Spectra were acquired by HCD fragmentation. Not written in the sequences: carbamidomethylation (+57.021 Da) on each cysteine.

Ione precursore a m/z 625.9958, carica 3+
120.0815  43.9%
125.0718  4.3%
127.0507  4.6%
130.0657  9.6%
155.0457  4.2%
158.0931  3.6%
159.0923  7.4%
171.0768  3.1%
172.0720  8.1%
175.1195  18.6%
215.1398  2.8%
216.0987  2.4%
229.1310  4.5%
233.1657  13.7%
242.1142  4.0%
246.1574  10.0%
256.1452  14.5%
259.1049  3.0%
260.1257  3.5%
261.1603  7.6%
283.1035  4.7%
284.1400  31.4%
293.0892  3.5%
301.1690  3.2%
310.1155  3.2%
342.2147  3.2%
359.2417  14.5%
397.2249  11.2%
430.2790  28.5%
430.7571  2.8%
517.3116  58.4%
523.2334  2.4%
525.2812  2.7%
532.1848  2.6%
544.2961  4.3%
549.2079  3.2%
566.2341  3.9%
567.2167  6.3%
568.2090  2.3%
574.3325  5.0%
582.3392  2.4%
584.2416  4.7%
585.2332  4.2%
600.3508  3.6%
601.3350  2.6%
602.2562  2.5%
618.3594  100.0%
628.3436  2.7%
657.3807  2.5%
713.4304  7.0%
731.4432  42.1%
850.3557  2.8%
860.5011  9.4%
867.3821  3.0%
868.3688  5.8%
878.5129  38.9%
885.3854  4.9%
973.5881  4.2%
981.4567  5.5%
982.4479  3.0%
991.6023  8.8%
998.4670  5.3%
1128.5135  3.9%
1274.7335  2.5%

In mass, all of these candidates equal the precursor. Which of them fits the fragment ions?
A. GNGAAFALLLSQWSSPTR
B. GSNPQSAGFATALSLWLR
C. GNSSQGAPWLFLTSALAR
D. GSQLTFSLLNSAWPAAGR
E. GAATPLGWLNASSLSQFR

C. Compare the matched b and y ions: 2 for A, 2 for B, 15 for C, 1 for D and 1 for E.

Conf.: secure
Peak assignments: imm. F at 120.0815, b2-17 at 155.0457, y1-17 at 158.0931, imm. W at 159.0923, b2 at 172.0720, y1 at 175.1195, LT internal at 215.1398, SQ internal at 216.0987, y2-17 at 229.1310, LF-28 internal at 233.1657, TSA-18 internal at 242.1142, y2 at 246.1574, PW-28 internal at 256.1452, b3 at 259.1049, TSA internal at 260.1257, LF internal at 261.1603, PW internal at 284.1400, y6-17^2+ at 301.1690, y3-17 at 342.2147, y3 at 359.2417, PWL internal at 397.2249, y4 at 430.2790, y8-18^2+ at 430.7571, y5 at 517.3116, PWLF internal at 544.2961, b7-18 at 584.2416, b7-17 at 585.2332, y6-18 at 600.3508, y6-17 at 601.3350, b7 at 602.2562, y6 at 618.3594, PWLFL internal at 657.3807, y7-18 at 713.4304, y7 at 731.4432, y8-18 at 860.5011, b9-18 at 867.3821, b9-17 at 868.3688, y8 at 878.5129, b9 at 885.3854, y9-18 at 973.5881, y9 at 991.6023, b10 at 998.4670, b11-17 at 1128.5135, y11 at 1274.7335